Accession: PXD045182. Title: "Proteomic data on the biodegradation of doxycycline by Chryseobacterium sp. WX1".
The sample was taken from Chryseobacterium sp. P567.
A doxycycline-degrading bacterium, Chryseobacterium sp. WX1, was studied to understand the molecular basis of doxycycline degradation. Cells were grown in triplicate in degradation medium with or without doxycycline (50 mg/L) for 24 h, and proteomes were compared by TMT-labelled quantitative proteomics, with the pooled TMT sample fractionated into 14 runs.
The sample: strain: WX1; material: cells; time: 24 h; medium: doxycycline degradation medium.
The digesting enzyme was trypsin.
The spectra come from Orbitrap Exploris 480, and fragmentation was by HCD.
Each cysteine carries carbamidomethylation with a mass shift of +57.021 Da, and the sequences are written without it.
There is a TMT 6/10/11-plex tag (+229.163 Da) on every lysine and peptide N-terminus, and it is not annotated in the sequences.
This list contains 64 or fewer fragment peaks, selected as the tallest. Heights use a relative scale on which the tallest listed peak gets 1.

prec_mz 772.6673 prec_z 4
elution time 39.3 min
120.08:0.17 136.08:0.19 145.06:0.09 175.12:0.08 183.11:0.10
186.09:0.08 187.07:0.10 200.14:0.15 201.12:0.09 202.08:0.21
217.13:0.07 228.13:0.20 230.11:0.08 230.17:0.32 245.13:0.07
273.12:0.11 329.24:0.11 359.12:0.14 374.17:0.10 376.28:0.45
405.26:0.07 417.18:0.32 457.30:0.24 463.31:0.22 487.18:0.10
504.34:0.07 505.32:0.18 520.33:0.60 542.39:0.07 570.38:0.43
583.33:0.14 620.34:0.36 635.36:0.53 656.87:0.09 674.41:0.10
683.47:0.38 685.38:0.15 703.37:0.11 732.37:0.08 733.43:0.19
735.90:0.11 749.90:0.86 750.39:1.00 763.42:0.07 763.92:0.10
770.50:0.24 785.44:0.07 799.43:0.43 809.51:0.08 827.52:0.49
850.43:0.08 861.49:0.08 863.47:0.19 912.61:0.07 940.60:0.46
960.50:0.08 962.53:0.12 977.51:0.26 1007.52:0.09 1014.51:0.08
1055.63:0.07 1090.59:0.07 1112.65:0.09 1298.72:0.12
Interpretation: VQILSGLN[Deamidated]GGEQVVTSGQINLDN[Deamidated]GSK
Confidence: 98%
PTMs: deamidation on N8 and deamidation on N23
Mass error: -3.2 ppm
Matched intensity: 60%
Bond coverage: 18 of 25
Measured neutral mass: 3086.640 Da
Residues whose order the peaks leave open: G10-E11, Q12-Q18
Ion assignments: y(1) +K at 376.28, y(2) +S at 463.31, y(3) +G at 520.33, y(4) +N[Deamidated] at 635.36, y(5) +D at 750.39, y(6) +L at 863.47, y(7) +N at 977.51, y(8) +I at 1090.59, b(1) +V at 329.24, b(2) +Q at 457.30, b(3) +I at 570.38, b(4) +L at 683.47, b(5) +S at 770.50, b(6) +G at 827.52, b(7) +L at 940.60, b(8) +N[Deamidated] at 1055.63, b(9) +G at 1112.65, b(11) +GE at 1298.72, b(6)-H2O at 809.51, a(3) at 542.39, a(7) at 912.61, internal SG at 145.06, internal LS-H2O at 183.11, internal GQ at 186.09, internal GE at 187.07, internal QV-CO at 200.14, internal LS at 201.12, internal QV at 228.13, internal SGQ at 273.12, internal N[Deamidated]GGE at 359.12, internal TSGQ at 374.17, whole tag at 230.17